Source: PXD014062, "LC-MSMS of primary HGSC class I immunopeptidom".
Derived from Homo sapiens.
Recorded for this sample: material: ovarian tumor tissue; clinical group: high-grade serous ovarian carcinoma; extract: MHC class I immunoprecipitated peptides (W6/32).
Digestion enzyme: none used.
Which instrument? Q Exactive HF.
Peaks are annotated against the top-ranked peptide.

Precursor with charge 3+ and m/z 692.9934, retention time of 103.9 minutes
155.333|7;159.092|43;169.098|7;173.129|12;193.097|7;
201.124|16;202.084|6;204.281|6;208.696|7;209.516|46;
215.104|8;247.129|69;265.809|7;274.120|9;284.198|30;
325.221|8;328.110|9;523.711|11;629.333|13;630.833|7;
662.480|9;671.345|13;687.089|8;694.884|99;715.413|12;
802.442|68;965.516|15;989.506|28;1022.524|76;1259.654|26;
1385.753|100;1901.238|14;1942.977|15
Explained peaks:
y2: 247.129
y6: 715.413
y7: 802.442
y8: 965.516
y9: 1022.524
b2: 201.124
a2: 173.129
Imm-W: 159.092
Sequence: ISWYDNEFGYSNRVVDL
Probability: 0.90
Alternative assignments: none in contention
PTMs: none
Monoisotopic mass: 2075.9589 Da
Precursor mass error: -0.2 ppm
Cleavages seen: 6 of 16
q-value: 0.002
Protein: Glyceraldehyde-3-phosphate dehydrogenase (GAPDH, P04406)
Protein's organism: Homo sapiens
Precursor neutral mass: 2075.958 Da
Order not fixed by the main ion series: I1-S2, W3-F8, N12-V15, D16-L17